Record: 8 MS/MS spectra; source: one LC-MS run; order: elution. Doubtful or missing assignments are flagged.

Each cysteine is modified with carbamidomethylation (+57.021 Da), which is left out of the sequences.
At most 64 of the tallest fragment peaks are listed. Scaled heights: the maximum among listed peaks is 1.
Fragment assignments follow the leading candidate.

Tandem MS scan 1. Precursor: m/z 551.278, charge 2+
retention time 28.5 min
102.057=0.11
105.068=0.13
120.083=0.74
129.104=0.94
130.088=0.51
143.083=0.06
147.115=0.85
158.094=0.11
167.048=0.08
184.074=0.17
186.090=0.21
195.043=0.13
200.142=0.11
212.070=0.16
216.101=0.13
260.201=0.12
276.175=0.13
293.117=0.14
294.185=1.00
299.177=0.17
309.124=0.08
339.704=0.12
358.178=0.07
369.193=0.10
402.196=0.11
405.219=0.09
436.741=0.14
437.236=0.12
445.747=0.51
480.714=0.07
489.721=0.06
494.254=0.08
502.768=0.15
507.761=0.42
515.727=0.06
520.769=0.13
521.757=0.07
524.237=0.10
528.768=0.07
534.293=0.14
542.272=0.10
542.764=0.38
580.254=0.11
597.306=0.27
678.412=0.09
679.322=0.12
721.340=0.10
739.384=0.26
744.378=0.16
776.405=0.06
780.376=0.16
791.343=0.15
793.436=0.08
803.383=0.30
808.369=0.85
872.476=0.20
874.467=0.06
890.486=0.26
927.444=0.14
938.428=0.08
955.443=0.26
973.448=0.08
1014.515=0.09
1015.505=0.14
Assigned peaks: y2 at 294.19, y1-H2O at 129.10, y1 at 147.12, b7 at 808.37, imm. F at 120.08, y7++ at 445.75, y1-NH3 at 130.09, p-NH3++ at 542.76, internal-PDRVE at 597.31, b8 at 955.44, y7 at 890.49, y7-H2O at 872.48, a2 at 184.07, internal-PDRVEF at 744.38, a7 at 780.38, b2 at 212.07, b7-NH3 at 791.34, y7-H2O++ at 436.74, a8 at 927.44, b2-NH3 at 195.04, y2-H2O at 276.18, b6 at 679.32, y7-NH3++ at 437.24, y5++ at 339.70, imm. E at 102.06, b5 at 580.25, p-H2O++ at 542.27, internal-PDR at 369.19, y3-H2O at 405.22, y6 at 793.44, b3 at 309.12, y8++ at 494.25, y6-NH3 at 776.41
Leading candidate: NN(-nh3)PDRVEFK, possible, 40% / N(-nh3)NPDRVEFK, unlikely, 35%

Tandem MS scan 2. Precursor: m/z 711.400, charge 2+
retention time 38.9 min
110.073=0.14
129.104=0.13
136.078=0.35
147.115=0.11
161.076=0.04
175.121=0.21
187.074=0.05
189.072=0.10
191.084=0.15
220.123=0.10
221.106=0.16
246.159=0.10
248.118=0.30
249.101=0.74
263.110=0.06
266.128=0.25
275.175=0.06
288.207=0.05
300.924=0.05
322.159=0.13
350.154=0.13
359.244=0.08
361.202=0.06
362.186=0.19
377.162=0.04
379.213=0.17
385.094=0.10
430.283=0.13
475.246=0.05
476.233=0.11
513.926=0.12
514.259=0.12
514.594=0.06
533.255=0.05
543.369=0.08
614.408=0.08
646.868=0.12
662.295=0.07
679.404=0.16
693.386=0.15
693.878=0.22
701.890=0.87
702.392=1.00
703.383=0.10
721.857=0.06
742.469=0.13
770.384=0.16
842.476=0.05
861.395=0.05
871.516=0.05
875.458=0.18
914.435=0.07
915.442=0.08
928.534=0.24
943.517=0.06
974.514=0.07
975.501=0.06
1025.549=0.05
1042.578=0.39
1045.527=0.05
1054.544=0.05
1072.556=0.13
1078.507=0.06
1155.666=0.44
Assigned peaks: p-H2O++ 13C at 702.39, p-H2O++ at 701.89, b2-NH3 at 249.10, y11 at 1155.67, y10 at 1042.58, b2-H2O at 248.12, b2 at 266.13, y9 at 928.53, y1 at 175.12, b3-NH3 at 362.19, b3 at 379.21, imm. H at 110.07, y7 at 742.47, y4 at 430.28, y12++ at 646.87, b4-NH3 at 476.23, y2 at 246.16, y6 at 614.41, y3 at 359.24, y5 at 543.37, b6-NH3 at 662.30, b3-H2O at 361.20, b5-NH3 at 533.26, b8-NH3 at 861.40, y8 at 871.52, internal-GE at 187.07, b10-NH3 at 1045.53, y10-NH3 at 1025.55, b4-H2O at 475.25
Leading candidate: QHLNGEQALALAR at M+1, confident, 99%

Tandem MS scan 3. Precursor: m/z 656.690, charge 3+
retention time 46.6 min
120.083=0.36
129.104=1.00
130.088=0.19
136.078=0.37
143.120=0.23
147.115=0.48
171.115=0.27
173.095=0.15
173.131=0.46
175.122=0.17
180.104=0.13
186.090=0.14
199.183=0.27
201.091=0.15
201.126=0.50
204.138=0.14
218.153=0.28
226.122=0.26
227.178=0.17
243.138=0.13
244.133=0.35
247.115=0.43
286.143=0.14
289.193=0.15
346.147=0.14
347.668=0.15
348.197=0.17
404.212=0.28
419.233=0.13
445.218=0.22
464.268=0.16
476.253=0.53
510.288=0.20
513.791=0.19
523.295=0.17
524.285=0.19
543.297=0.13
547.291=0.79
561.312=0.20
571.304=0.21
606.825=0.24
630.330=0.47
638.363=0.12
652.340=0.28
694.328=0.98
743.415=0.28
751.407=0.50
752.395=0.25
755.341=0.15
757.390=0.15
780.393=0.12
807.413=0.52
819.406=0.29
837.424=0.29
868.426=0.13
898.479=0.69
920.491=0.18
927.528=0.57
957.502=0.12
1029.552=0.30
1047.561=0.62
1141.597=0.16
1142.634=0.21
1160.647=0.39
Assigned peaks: y1-H2O at 129.10, y8 at 694.33, y7 at 547.29, b10 at 1047.56, y6 at 476.25, y9 at 807.41, y1 at 147.12, y8-CH4SO at 630.33, b11 at 1160.65, b10-H2O at 1029.55, b8-H2O at 819.41, b8 at 837.42, y9-CH4SO at 743.42, y9++ at 404.21, b11-H2O at 1142.63, y1-NH3 at 130.09, b10++ at 524.29, y10 at 920.49, b2 at 201.09, y8++ at 347.67, a2 at 173.10, internal-GAG at 186.09, y2 at 204.14, y5 at 419.23, b7 at 780.39
Leading candidate: EAVIHTEGPLLIM(ox)AGAGSGK at M+1, confident, 99%

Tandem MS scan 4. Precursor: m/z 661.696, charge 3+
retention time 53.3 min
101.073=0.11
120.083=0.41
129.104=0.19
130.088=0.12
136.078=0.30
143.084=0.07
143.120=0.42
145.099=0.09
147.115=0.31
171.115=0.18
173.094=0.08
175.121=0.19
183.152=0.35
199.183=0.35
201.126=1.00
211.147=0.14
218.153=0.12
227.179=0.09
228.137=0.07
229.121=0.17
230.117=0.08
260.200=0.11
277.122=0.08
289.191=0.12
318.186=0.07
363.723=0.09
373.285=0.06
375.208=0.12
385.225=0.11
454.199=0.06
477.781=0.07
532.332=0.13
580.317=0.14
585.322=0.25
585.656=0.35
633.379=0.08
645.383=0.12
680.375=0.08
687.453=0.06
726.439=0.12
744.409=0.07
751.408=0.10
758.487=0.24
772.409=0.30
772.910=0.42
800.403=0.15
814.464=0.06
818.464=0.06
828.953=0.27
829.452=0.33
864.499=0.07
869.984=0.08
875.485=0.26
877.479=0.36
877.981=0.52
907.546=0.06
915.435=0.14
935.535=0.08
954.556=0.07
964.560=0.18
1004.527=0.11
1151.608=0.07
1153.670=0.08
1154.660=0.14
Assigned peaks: a2 at 201.13, y15++ 13C at 877.98, y13++ 13C at 772.91, y15++ at 877.48, y15+++ 13C at 585.66, y14++ 13C at 829.45, y1 at 147.12, y13++ at 772.41, imm. Y at 136.08, y14++ at 828.95, y15+++ at 585.32, y1-H2O at 129.10, b2 at 229.12, y7 at 800.40, y5 at 580.32, y8 at 915.44, y1-NH3 at 130.09, y2 at 218.15, y3 at 289.19, internal-PLYRPV at 726.44, imm. Q at 101.07, y3++ at 145.10, b8 at 954.56, b8++ at 477.78
Leading candidate: DLPLYRPVIDGYYQAAK at M+1, confident, 99%

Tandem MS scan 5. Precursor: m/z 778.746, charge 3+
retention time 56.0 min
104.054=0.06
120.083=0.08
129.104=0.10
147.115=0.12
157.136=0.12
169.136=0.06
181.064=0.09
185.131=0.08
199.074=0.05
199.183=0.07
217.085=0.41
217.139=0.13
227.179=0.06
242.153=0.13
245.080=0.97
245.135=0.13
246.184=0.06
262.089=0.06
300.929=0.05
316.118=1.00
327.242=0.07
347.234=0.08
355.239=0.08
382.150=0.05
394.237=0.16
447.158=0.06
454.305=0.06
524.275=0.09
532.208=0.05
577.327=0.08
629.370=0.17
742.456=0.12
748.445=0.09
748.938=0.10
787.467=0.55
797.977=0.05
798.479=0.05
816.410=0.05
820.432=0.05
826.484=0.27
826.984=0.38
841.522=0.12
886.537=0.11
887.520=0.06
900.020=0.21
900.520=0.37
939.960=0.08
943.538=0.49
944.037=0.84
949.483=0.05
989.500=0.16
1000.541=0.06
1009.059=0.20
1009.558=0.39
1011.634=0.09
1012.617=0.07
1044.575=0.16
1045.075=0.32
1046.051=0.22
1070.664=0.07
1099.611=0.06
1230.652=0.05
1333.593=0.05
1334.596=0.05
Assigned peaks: b3 at 316.12, b2 at 245.08, y18++ 13C at 944.04, y7 at 787.47, y18++ at 943.54, a2 at 217.09, y19++ 13C at 1009.56, y16++ 13C at 826.98, y17++ 13C at 900.52, y20++ 13C at 1045.08, y16++ at 826.48, y17++ at 900.02, y19++ at 1009.06, y7++ at 394.24, y20++ at 1044.58, internal-AI-CO at 157.14, y1 at 147.12, y8 at 886.54, y1-H2O at 129.10, imm. F at 120.08, y5 at 577.33, internal-AI at 185.13, y3 at 347.23, y10 at 1070.66, b4 at 447.16, y2 at 246.18, imm. M at 104.05, y19-NH3++ at 1000.54, b13 13C at 1334.60, y15++ 13C at 798.48, y15++ at 797.98, b13 at 1333.59
Leading candidate: DEAMSFGVRPGDAIVPLTETVK at M+2, confident, 99%

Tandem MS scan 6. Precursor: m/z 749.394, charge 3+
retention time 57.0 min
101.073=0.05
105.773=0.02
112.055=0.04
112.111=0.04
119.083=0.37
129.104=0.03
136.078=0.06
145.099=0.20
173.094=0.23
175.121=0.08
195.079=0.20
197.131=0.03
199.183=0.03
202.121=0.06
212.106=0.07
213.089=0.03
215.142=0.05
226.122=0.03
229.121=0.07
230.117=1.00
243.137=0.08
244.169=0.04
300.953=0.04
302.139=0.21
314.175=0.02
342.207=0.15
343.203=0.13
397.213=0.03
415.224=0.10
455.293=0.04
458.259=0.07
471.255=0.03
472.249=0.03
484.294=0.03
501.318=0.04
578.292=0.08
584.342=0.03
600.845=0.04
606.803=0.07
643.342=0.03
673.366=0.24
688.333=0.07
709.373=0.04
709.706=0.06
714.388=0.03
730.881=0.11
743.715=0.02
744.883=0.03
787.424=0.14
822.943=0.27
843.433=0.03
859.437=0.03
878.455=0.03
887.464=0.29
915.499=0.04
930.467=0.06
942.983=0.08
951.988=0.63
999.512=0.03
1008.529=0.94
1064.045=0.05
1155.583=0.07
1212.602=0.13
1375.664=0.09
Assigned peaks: b2 at 173.09, b3 at 302.14, a2 at 145.10, internal-LID at 342.21, y11 at 1212.60, b4 at 415.22, y12 at 1375.66, y10++ at 578.29, y11++ at 606.80, y12++ at 688.33, y10 at 1155.58, y8 at 930.47, imm. Y at 136.08, imm. Q at 101.07, internal-LIDL at 455.29, y4 at 484.29, y6 at 714.39, internal-ELID at 471.26, y13++ at 744.88, y7 at 843.43, b6 at 643.34, y1-H2O at 129.10, b4-H2O at 397.21, internal-AEL at 314.18
Leading candidate: TAELIDLIYGPQSETESHLK at M+2, confident, 99%

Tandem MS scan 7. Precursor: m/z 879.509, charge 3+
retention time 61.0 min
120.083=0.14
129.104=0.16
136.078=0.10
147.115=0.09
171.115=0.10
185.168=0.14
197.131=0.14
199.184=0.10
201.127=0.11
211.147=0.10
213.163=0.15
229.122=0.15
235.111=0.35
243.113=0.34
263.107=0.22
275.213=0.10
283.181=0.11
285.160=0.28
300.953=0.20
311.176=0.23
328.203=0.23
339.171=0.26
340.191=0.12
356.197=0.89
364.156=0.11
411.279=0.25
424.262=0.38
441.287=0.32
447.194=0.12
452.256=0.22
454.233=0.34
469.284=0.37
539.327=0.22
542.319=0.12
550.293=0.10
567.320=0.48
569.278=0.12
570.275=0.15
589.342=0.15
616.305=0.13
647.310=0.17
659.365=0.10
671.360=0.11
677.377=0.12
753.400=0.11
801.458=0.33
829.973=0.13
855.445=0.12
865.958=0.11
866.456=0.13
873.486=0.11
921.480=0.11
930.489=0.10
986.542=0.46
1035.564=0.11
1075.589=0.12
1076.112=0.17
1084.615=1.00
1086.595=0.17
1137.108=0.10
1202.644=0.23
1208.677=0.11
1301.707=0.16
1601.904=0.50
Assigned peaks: none made
Leading candidate: not identified

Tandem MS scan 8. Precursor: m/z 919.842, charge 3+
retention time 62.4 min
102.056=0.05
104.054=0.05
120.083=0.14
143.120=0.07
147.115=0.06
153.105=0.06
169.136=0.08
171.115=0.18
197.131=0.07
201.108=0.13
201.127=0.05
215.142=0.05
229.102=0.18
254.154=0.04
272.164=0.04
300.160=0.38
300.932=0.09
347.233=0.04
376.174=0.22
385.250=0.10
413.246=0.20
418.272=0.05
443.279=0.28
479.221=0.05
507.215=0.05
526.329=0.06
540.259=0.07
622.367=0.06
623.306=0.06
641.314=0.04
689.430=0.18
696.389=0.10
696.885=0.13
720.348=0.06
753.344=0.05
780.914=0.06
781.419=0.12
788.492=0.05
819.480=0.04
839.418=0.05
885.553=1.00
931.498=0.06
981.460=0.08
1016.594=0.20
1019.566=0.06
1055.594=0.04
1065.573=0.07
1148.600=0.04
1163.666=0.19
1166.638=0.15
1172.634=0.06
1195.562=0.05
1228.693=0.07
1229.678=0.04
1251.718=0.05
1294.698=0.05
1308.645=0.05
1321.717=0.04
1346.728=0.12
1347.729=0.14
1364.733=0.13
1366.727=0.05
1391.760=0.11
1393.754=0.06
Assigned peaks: y9 at 885.55, b3 at 300.16, y9++ at 443.28, internal-PMF at 376.17, b4 at 413.25, y10 at 1016.59, y11 at 1163.67, internal-PM at 229.10, b2 at 171.12, y7 at 689.43, b11 at 1166.64, b13-H2O 13C at 1347.73, imm. F at 120.08, y13++ 13C at 696.89, b13 at 1364.73, internal-PM-CO at 201.11, b13-H2O at 1346.73, y13 at 1391.76, a4 at 385.25, y13++ at 696.39, internal-PV-CO at 169.14, internal-PV at 197.13, a2 at 143.12, b2-H2O at 153.11, b10 at 1019.57, y1 at 147.12, b5 at 526.33, internal-PMFM at 507.22, y8 at 788.49, internal-IT at 215.14, imm. E at 102.06, y4 at 418.27, y12 at 1294.70, imm. M at 104.05, y4-NH3++ at 201.13, internal-PVG at 254.15, y3 at 347.23, a3 at 272.16, y25++ at 1321.72
Leading candidate: LGEIITPHGTFPTPMFMPVGTLATVK at M+2, confident, 99%

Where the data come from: Recorded for this sample: material: bacterial cells; medium: meat simulation medium; time: exponential growth phase. Proteolytic enzyme: trypsin. Instrument: Q Exactive HF-X, HCD.